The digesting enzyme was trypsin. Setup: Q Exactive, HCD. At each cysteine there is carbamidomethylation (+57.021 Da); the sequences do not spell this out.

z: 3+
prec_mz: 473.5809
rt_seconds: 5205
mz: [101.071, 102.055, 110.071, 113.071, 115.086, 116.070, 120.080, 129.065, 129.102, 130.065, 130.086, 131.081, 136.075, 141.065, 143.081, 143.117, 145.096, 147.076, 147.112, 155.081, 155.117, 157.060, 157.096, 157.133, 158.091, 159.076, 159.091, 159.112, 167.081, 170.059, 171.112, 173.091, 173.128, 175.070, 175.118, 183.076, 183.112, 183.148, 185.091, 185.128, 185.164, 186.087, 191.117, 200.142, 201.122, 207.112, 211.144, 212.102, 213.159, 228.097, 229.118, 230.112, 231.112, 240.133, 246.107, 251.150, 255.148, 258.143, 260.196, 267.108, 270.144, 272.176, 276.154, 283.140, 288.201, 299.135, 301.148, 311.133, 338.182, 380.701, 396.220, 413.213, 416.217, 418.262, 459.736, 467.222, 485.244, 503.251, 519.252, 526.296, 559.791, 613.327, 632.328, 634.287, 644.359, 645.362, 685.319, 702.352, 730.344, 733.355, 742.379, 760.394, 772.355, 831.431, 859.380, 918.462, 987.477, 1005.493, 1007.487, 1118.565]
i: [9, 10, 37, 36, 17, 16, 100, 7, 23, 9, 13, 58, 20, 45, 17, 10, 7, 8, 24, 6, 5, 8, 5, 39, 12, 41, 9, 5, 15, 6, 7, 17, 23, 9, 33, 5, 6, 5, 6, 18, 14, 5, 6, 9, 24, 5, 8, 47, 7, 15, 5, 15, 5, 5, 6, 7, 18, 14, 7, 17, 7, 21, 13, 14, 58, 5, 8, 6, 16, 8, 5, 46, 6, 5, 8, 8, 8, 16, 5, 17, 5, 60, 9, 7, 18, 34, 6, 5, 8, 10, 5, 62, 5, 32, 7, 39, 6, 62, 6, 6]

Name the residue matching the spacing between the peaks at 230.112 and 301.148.
The gap equals 71.036 and corresponds to alanine (A), which has a residue mass of 71.037.

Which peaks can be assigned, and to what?
147.112 [y1] | 276.154 [y2] | 413.213 [y3] | 207.112 [y3^2+] | 526.296 [y4] | 613.327 [y5] | 760.394 [y6] | 380.701 [y6^2+] | 831.431 [y7] | 416.217 [y7^2+] | 918.462 [y8] | 459.736 [y8^2+] | 1005.493 [y9] | 503.251 [y9^2+] | 559.791 [y10^2+] | 159.076 [b2] | 230.112 [b3] | 301.148 [b4] | 129.102 [y1-18] | 130.086 [y1-17] | 258.143 [y2-18] | 742.379 [y6-18] | 987.477 [y9-18] | 141.065 [b2-18] | 212.102 [b3-18] | 283.140 [b4-18] | 396.220 [b5-18] | 131.081 [a2] | 115.086 [int AA-28] | 143.081 [int AA] | 145.096 [int TA-28] | 147.076 [int SS-28] | 155.081 [int TA-18] | 157.060 [int SS-18] | 157.133 [int AL-28] | 173.091 [int TA] | 173.128 [int LS-28] | 175.070 [int SS] | 183.112 [int LS-18] | 185.128 [int AL] | 201.122 [int LS] | 228.097 [int SSA-18] | 246.107 [int SSA] | 251.150 [int LH] | 267.108 [int HE] | 338.182 [int SLH] | 467.222 [int SLHE] | 485.244 [int FSLH] | 102.055 [imm. E] | 110.071 [imm. H] | 120.080 [imm. F]

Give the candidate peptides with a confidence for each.
GTAALSSAFSLHEK
Confidence in the match: 99%

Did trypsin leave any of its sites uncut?
None were missed.

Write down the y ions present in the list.
y1, y2, y3, y4, y5, y6, y7, y8, y9 and y10.